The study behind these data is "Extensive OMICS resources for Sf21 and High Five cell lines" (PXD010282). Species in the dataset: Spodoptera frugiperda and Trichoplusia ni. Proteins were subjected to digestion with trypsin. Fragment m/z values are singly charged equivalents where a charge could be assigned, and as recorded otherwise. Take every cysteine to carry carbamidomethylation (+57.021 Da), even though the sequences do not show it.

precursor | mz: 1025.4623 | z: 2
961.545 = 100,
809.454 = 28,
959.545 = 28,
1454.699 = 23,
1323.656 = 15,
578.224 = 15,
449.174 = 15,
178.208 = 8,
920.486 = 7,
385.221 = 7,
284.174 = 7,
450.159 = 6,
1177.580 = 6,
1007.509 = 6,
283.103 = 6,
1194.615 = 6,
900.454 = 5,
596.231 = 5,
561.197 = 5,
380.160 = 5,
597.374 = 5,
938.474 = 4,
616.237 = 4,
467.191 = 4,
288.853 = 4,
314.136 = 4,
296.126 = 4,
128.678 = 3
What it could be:
#1 [Gln->pyro-Glu]-QNGPSEMEQEQPDVITHK [secure]
Modified residues: cyclisation to pyroglutamate on the N-terminus
Molecular formula: C85H132N24O33S
Error: -0.4 ppm
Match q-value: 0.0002
Observed mass: 2048.910 Da
Stretches of unproven order: Q1-G3, Q9-Q11, P12-D13, V14-I15, H17-K18
Peak assignments:
ion	m/z
y2	284.174
y3	385.221
y5	597.374
y7	809.454
y10	1194.615
y11	1323.656
y12	1454.699
b3	283.103
b4	380.160
b5	467.191
b6	596.231
y8-NH3	920.486
y10-NH3	1177.580
b5-H2O	449.174
b5-NH3	450.159
b6-H2O	578.224
internal-PSE-H2O	296.126
internal-PSE	314.136